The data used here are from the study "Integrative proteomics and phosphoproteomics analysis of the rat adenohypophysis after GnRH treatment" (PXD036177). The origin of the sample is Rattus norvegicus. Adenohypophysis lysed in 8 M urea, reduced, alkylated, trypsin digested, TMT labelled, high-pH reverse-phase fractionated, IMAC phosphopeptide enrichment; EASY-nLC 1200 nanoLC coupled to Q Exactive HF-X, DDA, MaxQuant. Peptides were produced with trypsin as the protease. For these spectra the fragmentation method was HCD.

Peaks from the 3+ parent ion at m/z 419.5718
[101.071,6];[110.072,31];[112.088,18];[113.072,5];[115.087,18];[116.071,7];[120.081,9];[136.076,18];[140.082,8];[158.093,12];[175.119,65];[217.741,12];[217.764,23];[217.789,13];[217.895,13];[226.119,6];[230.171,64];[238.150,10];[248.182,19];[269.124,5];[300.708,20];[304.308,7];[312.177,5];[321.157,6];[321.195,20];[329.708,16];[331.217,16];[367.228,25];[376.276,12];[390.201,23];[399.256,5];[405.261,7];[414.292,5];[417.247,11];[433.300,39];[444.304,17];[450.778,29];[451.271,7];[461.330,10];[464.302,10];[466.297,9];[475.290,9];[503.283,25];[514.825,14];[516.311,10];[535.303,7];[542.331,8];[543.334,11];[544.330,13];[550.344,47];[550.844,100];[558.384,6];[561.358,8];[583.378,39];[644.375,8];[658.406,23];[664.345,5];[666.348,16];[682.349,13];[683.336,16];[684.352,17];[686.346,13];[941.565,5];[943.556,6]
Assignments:
| m/z | ion |
|---|---|
| 101.071 | imm. Q |
| 110.072 | imm. H |
| 112.088 | imm. R-NH3 |
| 158.093 | y1-NH3 |
| 175.119 | y1 |
| 230.171 | tag ion |
| 367.228 | b1 |
| 417.247 | y3 |
| 466.297 | b2 |
| 516.311 | y4 |
| 644.375 | y5 |
Possible sequences:
#1 (tmt)-HVM(ox)QVLER - very strong
PTMs: a TMT 6/10/11-plex tag on the N-terminus and oxidation on M3 | Molecular formula: C51[13C]4H94N15[15N]O15S | Mass error: +2.1 ppm | Explained intensity: 24% | Source protein: Required for meiotic nuclear division 1 homolog (Rmnd1, E9PU34) | Neutral mass: 1255.694 Da